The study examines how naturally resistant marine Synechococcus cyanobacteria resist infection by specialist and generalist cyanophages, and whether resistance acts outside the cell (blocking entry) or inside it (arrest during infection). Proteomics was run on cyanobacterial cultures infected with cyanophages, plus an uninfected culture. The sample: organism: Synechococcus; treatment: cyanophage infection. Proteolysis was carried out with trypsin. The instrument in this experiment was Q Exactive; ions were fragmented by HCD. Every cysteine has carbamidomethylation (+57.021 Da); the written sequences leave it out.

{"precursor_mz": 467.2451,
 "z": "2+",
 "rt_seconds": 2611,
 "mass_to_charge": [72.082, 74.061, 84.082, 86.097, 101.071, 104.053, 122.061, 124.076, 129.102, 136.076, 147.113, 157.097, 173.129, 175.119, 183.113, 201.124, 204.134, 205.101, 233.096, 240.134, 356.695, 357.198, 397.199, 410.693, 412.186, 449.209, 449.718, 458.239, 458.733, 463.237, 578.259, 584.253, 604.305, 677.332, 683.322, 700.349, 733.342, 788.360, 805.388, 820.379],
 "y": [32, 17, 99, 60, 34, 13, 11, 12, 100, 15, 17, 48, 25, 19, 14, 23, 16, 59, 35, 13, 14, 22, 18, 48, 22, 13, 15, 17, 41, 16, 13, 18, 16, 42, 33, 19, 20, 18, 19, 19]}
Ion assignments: 147.113: y1, 463.237: y4, 578.259: y5, 677.332: y6, 805.388: y7, 129.102: y1-H2O, 788.360: y7-NH3, 240.134: b2-NH3, 458.239: p-H2O^2, 458.733: p-NH3^2, 72.082: imm. V, 84.082: imm. K-NH3, 101.071: imm. Q, 104.053: imm. M
Ranking:
1. KQVDGQMK - 0.99
PTMs: none
Calculated monoisotopic mass: 932.4750 Da
Precursor mass error: +0.7 ppm
Intensity explained: 43%
Bonds covered: 5 of 7
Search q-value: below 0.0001